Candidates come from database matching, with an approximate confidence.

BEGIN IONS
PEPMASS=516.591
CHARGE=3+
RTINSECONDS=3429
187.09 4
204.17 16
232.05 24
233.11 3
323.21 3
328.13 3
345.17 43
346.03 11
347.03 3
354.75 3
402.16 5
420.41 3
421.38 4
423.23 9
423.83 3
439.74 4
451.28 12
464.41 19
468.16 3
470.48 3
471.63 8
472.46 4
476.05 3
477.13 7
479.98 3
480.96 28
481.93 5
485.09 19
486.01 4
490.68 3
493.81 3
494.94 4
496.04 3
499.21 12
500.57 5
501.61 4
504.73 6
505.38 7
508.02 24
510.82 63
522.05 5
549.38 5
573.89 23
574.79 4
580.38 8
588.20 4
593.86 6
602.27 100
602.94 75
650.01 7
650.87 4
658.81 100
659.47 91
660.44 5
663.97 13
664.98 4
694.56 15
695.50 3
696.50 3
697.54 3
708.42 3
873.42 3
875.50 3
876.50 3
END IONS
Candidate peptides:
#1 C(cam)ALGWDHQEK(tmtpro) [99%]
Chemical formula: C61[13C]7H103N17[15N]2O20S; Explained intensity: 54%; Cleavages seen: 9 of 9; Organism: Homo sapiens; Observed mass: 1546.751 Da; Residues the ladder does not order: none
Peak labels:
204.17	a2
232.05	b2
345.17	b3
402.16	b4
423.23	y4^2+
451.28	y1
480.96	y5^2+
485.09	b8^2+
510.82	prec-18^3+
549.38	b9^2+
573.89	y6^2+
580.38	y2
588.20	b5
602.27	y7^2+
658.81	y8^2+
694.56	y9^2+
708.42	y3

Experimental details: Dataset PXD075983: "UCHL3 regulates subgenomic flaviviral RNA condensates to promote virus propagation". This sample is of Homo sapiens origin. Experimental condition: strain: HEK293; material: streptavidin pulldown of cell lysate; extract: biotinylated proteins (BASU proximity labelling, streptavidin enrichment); mixed conditions: ZIKV sfRNA-BoxB or control RNA motif, Zika virus or mock infection. Digestion was done with trypsin. MS/MS on Q Exactive HF, fragmentation by CID. Fragments were measured at unit resolution, so match them within 0.5 m/z.